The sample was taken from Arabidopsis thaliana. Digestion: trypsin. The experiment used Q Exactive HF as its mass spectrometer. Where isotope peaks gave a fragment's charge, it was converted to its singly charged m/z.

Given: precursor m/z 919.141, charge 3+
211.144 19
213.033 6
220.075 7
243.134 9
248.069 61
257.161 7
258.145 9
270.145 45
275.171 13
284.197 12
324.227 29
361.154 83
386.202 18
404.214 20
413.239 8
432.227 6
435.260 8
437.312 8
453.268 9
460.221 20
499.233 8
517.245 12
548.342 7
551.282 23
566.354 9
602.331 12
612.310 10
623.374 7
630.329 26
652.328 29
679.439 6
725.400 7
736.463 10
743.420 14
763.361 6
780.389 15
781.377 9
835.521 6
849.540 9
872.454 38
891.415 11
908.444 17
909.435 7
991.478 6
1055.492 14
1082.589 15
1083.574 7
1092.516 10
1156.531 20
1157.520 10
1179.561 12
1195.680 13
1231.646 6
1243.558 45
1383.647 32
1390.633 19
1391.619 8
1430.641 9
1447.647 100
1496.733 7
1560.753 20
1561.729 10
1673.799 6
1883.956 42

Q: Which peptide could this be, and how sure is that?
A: SC[Carbamidomethyl]LVGLLEPLLIGFSTM[Oxidation]QQTFEQK
Confidence: almost certain
Next best: none close

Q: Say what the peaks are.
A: y2 (275.17), y3 (404.21), y4 (551.28), y5 (652.33), y6 (780.39), y7 (908.44), y8 (1055.49), y9 (1156.53), y10 (1243.56), y11 (1390.63), y12 (1447.65), y13 (1560.75), y14 (1673.80), y16 (1883.96), b2 (248.07), b3 (361.15), b4 (460.22), b5 (517.25), b6 (630.33), b7 (743.42), b8 (872.45), b10 (1082.59), b11 (1195.68), y2-H2O (257.16), y2-NH3 (258.15), y3-H2O (386.20), y6-NH3 (763.36), y7-NH3 (891.42), y8-CH4SO (991.48), y10-CH4SO (1179.56), y12-CH4SO (1383.65), y12-NH3 (1430.64), y13-CH4SO (1496.73), b5-H2O (499.23), b6-H2O (612.31), b7-H2O (725.40), a2 (220.08), a4 (432.23), a6 (602.33), internal-PL (211.14), internal-LE (243.13), internal-GLL (284.20), internal-PLL (324.23), internal-GLLE (413.24), internal-PLLI (437.31), internal-LLEP (453.27)

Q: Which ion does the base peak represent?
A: Ion: y12. m/z: 1447.647. Corresponds to the last 12 residues (GFSTMQQTFEQK), charge 1+.

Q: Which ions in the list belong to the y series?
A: y2, y3, y4, y5, y6, y7, y8, y9, y10, y11, y12, y13, y14 and y16.